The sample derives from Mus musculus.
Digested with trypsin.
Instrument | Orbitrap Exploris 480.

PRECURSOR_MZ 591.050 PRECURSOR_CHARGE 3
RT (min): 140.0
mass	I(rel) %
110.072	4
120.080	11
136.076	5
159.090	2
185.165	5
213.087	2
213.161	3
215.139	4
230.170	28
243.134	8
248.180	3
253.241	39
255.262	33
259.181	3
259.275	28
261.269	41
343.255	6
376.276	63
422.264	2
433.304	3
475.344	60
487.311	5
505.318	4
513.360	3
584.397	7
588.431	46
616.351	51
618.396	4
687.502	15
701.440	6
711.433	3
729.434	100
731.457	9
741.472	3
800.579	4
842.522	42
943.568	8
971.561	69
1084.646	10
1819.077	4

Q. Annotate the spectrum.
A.
| m/z | ion |
|---|---|
| 185.165 | internal LV-CO |
| 213.161 | internal LV |
| 215.139 | internal EI-CO |
| 230.170 | cleaved tag |
| 243.134 | internal EI |
| 343.255 | b(1) |
| 376.276 | y(1) |
| 475.344 | y(2) |
| 487.311 | b(3) |
| 588.431 | y(3) |
| 616.351 | b(4) |
| 687.502 | y(4) |
| 701.440 | a(5) |
| 729.434 | b(5) |
| 800.579 | y(5) |
| 842.522 | b(6) |
| 943.568 | a(7) |
| 971.561 | b(7) |
| 1084.646 | b(8) |

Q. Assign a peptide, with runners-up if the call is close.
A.
1) (+229.16)-ISGEIIELVLVK(+229.16) (0.99)

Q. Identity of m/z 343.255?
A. m/z 343.255 = b(1); the first residue (I), charge 1+.

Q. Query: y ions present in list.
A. y1, y2, y3, y4 and y5.